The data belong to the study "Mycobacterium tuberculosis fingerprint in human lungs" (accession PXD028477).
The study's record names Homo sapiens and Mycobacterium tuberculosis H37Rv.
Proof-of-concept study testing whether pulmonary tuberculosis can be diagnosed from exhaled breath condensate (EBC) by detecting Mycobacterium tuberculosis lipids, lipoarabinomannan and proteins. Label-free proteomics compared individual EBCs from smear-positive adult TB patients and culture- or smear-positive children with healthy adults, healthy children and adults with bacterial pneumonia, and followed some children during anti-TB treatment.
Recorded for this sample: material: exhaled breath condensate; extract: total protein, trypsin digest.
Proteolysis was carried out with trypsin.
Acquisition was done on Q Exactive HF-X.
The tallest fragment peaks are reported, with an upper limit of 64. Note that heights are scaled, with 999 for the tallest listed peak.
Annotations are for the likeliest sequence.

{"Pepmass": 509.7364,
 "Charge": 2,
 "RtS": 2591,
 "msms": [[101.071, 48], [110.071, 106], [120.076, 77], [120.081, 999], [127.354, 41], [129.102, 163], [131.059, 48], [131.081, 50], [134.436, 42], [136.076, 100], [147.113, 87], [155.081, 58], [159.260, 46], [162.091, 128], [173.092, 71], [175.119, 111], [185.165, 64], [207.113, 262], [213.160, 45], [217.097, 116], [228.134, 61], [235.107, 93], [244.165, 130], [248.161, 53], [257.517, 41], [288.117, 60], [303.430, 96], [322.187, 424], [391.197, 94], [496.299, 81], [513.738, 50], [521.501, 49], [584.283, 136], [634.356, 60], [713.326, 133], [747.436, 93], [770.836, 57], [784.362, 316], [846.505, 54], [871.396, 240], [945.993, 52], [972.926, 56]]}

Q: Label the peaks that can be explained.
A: 120.08 -> F immonium, 322.19 -> y2, 784.36 -> y6, 207.11 -> a2, 871.40 -> y7, 584.28 -> y4, 713.33 -> y5, 217.10 -> b2-H2O, 175.12 -> y1, 235.11 -> b2, 288.12 -> internal SAE

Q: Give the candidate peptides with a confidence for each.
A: FSAEFDFR
Match confidence: high, 99%
Not ruled out: nothing close

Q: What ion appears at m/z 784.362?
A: m/z 784.362 is y6: the last 6 residues (AEFDFR), charge 1+.

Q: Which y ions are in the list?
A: y1, y2, y4, y5, y6 and y7.

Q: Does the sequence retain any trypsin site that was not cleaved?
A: Count: 0.

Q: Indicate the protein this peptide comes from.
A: Vitamin K-dependent protein S (PROS1, P07225, Homo sapiens), residues 323 to 330.